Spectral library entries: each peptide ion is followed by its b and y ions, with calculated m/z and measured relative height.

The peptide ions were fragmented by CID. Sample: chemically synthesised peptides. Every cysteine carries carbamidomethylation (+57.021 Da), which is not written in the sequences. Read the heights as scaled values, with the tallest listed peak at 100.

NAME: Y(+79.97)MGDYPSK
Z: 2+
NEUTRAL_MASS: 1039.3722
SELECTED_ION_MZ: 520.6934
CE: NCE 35
| Mass | I(rel) | Ion |
| ----- | ----- | ----- |
| 234.145 | 4 | y2 |
| 331.198 | 100 | y3 |
| 375.077 | 2 | b2 |
| 399.179 | 3 | y7^2+ |
| 432.099 | 19 | b3 |
| 494.261 | 3 | y4 |
| 609.288 | 12 | y5 |
| 666.309 | 8 | y6 |
| 710.189 | 54 | b5 |
| 797.350 | 12 | y7 |
| 807.242 | 1 | b6 |
| 894.274 | 7 | b7 |
$$$$

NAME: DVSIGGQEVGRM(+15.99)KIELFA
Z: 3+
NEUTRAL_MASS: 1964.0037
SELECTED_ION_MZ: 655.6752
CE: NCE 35
| Mass | I(rel) | Ion |
| ----- | ----- | ----- |
| 215.103 | 4 | b2 |
| 237.123 | 2 | y2 |
| 302.135 | 2 | b3 |
| 415.219 | 2 | b4 |
| 472.240 | 2 | b5 |
| 512.286 | 3 | y8^2+ |
| 540.797 | 3 | y9^2+ |
| 549.781 | 3 | b11^2+ |
| 590.331 | 3 | y10^2+ |
| 592.334 | 3 | y5 |
| 623.298 | 4 | b12^2+ |
| 718.882 | 1 | y12^2+ |
| 720.429 | 1 | y6 |
| 743.888 | 3 | b14^2+ |
| 747.393 | 10 | y13^2+ |
| 775.903 | 64 | y14^2+ |
| 786.363 | 2 | b8 |
| 808.409 | 7 | b15^2+ |
| 832.445 | 18 | y15^2+ |
| 864.951 | 33 | b16^2+ |
| 867.464 | 6 | y7 |
| 875.961 | 100 | y16^2+ |
| 938.485 | 34 | b17^2+ |
$$$$

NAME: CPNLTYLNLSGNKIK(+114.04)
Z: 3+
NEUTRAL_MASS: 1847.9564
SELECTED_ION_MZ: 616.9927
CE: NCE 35
| Mass | I(rel) | Ion |
| ----- | ----- | ----- |
| 187.624 | 2 | y2^2+ |
| 251.671 | 2 | y3^2+ |
| 258.091 | 7 | b2 |
| 261.156 | 44 | y1 |
| 308.692 | 2 | y4^2+ |
| 337.203 | 5 | y5^2+ |
| 372.134 | 12 | b3 |
| 374.240 | 20 | y2 |
| 380.719 | 13 | y6^2+ |
| 437.261 | 13 | y7^2+ |
| 485.218 | 25 | b4 |
| 494.283 | 24 | y8^2+ |
| 502.335 | 27 | y3 |
| 550.825 | 30 | y9^2+ |
| 586.265 | 25 | b5 |
| 632.356 | 29 | y10^2+ |
| 673.399 | 86 | y5 |
| 682.880 | 10 | y11^2+ |
| 738.369 | 16 | b13^2+ |
| 739.422 | 8 | y12^2+ |
| 749.329 | 31 | b6 |
| 760.431 | 100 | y6 |
| 794.911 | 43 | b14^2+ |
| 796.444 | 63 | y13^2+ |
| 844.970 | 41 | y14^2+ |
| 862.413 | 22 | b7 |
| 873.515 | 26 | y7 |
| 976.456 | 59 | b8 |
| 987.558 | 6 | y8 |
| 1089.540 | 5 | b9 |
| 1100.642 | 1 | y9 |
| 1176.572 | 2 | b10 |
| 1233.593 | 1 | b11 |
| 1347.636 | 2 | b12 |
$$$$

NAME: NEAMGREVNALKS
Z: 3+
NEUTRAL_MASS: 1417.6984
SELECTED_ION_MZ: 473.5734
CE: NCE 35
| Mass | I(rel) | Ion |
| ----- | ----- | ----- |
| 234.145 | 1 | y2 |
| 244.093 | 18 | b2 |
| 266.658 | 3 | y5^2+ |
| 315.130 | 10 | b3 |
| 316.192 | 3 | y6^2+ |
| 330.150 | 2 | b6^2+ |
| 347.229 | 3 | y3 |
| 380.714 | 1 | y7^2+ |
| 394.671 | 2 | b7^2+ |
| 418.266 | 4 | y4 |
| 444.206 | 4 | b8^2+ |
| 446.170 | 31 | b4 |
| 458.764 | 3 | y8^2+ |
| 487.275 | 22 | y9^2+ |
| 501.227 | 2 | b9^2+ |
| 532.309 | 9 | y5 |
| 536.746 | 3 | b10^2+ |
| 552.795 | 38 | y10^2+ |
| 588.314 | 100 | y11^2+ |
| 593.288 | 2 | b11^2+ |
| 631.377 | 1 | y6 |
| 652.835 | 9 | y12^2+ |
| 657.335 | 3 | b12^2+ |
| 659.293 | 5 | b6 |
| 760.420 | 1 | y7 |
$$$$

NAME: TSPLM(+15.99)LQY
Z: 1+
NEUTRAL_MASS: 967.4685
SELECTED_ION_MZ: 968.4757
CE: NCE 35
| Mass | I(rel) | Ion |
| ----- | ----- | ----- |
| 423.224 | 2 | y3 |
| 546.259 | 8 | b5 |
| 570.259 | 6 | y4 |
| 659.343 | 16 | b6 |
| 780.396 | 100 | y6 |
| 787.402 | 74 | b7 |
$$$$